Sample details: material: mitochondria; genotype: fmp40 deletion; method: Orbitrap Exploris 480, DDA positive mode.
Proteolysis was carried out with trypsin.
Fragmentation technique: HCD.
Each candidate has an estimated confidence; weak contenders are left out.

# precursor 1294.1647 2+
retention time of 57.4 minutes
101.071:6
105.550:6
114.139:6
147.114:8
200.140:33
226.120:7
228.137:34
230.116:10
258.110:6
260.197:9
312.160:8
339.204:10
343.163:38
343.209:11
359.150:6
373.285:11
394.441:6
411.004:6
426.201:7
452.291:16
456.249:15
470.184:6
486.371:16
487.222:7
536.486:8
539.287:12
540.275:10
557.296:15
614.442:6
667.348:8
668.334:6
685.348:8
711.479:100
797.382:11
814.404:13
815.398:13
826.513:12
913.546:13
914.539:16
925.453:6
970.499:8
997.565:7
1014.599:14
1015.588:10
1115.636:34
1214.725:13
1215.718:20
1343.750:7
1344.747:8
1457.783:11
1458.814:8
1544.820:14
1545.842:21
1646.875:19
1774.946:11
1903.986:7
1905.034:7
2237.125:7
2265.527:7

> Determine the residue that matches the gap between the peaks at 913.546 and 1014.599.
Gap 101.053: threonine (T), residue mass 101.048.

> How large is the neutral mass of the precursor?
It comes to 2586.315 Da, via (m/z − 1.00728) × 2.

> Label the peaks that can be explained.
* 101.071 = imm. Q
* 147.114 = y1
* 200.140 = a2
* 226.120 = internal PQ
* 228.137 = b2
* 230.116 = internal TQ
* 258.110 = internal QE
* 260.197 = y2
* 339.204 = internal PQL
* 343.163 = b3
* 373.285 = y3
* 452.291 = internal PQLL
* 456.249 = b4
* 486.371 = y4
* 487.222 = internal TQEQ
* 539.287 = b5-H2O
* 540.275 = b5-NH3
* 557.296 = b5
* 667.348 = b6-H2O
* 668.334 = b6-NH3
* 685.348 = b6
* 711.479 = y6
* 797.382 = b7-NH3
* 814.404 = b7
* 826.513 = y7
* 913.546 = y8
* 997.565 = y9-NH3
* 1014.599 = y9
* 1115.636 = y10
* 1214.725 = y11
* 1343.750 = y12
* 1344.747 = y12 13C
* 1457.783 = y13
* 1544.820 = y14

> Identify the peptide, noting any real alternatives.
* NIDLTQEQTSNEVTTSDPQLLLK (confidence 0.99)

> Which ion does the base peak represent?
For m/z 711.479, the assignment is y6: the last 6 residues (PQLLLK), charge 1+.